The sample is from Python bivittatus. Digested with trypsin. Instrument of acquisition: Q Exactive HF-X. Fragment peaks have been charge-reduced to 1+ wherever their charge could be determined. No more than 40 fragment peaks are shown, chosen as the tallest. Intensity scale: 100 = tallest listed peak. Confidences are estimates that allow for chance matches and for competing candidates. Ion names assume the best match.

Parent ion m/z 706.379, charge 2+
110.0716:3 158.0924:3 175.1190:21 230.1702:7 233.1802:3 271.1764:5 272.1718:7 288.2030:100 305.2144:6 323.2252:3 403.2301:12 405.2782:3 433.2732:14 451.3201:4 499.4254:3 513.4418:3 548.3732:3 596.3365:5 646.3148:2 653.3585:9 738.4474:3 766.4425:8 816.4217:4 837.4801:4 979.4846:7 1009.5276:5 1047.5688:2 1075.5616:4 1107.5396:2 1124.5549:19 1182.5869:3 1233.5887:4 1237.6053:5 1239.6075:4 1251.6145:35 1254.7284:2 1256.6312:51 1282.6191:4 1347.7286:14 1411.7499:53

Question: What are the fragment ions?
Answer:
175.1190	y1+ +R
288.2030	y2+ +I
403.2301	y3+ +D
646.3148	y6+ +AGD
816.4217	y8+ +GI
979.4846	y9+ +Y
433.2732	b1+ +[+304.2071]-Q
596.3365	b2+ +Y
653.3585	b3+ +G
766.4425	b4+ +I
837.4801	b5+ +A
1009.5276	b7+ +GD
1124.5549	b8+ +D
158.0924	y1-NH3+
271.1764	y2-NH3+
405.2782	a1+
738.4474	a4+
1411.7499	precursor+
305.2144	tag ion

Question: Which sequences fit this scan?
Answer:
* [+304.2071]-QYGIAGDDIR (0.99)

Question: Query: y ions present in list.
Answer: y1, y2, y3, y6, y8 and y9.

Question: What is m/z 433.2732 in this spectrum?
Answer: The peak at m/z 433.2732 is b1+: the first residue (Q), charge 1+.

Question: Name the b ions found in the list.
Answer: b1, b2, b3, b4, b5, b7 and b8.